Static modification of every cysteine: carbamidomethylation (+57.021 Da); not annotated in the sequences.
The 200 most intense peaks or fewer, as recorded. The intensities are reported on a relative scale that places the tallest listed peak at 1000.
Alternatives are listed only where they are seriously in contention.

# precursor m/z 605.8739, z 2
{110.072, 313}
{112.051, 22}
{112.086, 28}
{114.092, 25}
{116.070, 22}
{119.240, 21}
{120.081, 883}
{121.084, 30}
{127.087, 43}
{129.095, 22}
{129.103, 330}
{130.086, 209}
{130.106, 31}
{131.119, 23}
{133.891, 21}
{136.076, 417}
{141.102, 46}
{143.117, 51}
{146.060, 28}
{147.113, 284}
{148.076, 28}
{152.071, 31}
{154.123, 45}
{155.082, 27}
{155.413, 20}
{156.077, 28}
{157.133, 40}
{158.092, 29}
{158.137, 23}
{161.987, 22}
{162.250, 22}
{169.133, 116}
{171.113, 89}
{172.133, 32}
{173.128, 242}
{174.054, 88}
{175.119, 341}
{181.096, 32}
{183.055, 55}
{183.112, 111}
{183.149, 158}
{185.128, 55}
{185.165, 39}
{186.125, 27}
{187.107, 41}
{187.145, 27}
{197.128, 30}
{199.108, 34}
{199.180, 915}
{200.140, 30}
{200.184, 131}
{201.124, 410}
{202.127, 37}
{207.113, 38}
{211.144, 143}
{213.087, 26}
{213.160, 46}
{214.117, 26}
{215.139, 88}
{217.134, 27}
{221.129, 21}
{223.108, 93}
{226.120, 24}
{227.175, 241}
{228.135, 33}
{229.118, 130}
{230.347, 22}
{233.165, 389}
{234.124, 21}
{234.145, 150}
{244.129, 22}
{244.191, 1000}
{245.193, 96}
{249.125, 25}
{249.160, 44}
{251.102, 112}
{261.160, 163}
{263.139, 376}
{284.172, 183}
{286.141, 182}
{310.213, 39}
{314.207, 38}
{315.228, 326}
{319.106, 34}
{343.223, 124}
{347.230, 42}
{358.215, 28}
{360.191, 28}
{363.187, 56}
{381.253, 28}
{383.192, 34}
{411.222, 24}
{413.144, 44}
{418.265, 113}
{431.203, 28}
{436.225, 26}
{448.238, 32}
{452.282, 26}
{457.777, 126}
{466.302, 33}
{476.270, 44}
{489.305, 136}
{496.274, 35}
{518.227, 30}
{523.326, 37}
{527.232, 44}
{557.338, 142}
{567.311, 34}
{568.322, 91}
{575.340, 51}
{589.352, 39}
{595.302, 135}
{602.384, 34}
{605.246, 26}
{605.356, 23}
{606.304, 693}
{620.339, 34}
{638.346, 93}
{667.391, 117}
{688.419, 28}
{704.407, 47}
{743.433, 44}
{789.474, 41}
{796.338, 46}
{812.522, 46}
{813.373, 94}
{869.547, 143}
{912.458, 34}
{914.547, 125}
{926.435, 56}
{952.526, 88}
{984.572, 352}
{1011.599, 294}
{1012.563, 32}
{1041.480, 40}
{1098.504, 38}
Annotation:
* 147.113 = y(1)
* 234.145 = y(2)
* 347.230 = y(3)
* 418.265 = y(4)
* 489.305 = y(5)
* 602.384 = y(6)
* 812.522 = y(8)
* 869.547 = y(9)
* 984.572 = y(10)
* 227.175 = b(2)
* 496.274 = b(5)
* 129.103 = y(1)-H2O
* 130.086 = y(1)-NH3
* 199.180 = a(2)
* 314.207 = a(3)
* 286.141 = internal LDG
* 383.192 = internal LDGP
* 466.302 = internal PLLAA
* 130.106 = y(1)-H2O+i
* 200.184 = a(2)+i
Sequence: LLDGPLLAAISK
Confidence in the match: confident, 99%
Other contenders: n/a
Modified residues: none | Precursor mass error: -0.0 ppm | Matched intensity: 24% | Bonds covered: 10 of 11 | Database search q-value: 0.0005 | Precursor neutral mass: 1209.733 Da | Order taken from the database: none

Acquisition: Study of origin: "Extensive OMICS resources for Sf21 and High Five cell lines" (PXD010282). Species in the dataset: Spodoptera frugiperda and Trichoplusia ni. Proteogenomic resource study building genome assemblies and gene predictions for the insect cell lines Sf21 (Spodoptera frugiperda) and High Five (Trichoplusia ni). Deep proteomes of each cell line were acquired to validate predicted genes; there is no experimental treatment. Sample conditions: strain: Sf21; material: cells; extract: tryptic peptides, high pH reversed-phase prefractionated; method: MaxQuant Andromeda peak list, HCD FTMS. Protease used: trypsin. Processing: isotope clusters collapsed and converted to charge 1; other peaks left as measured.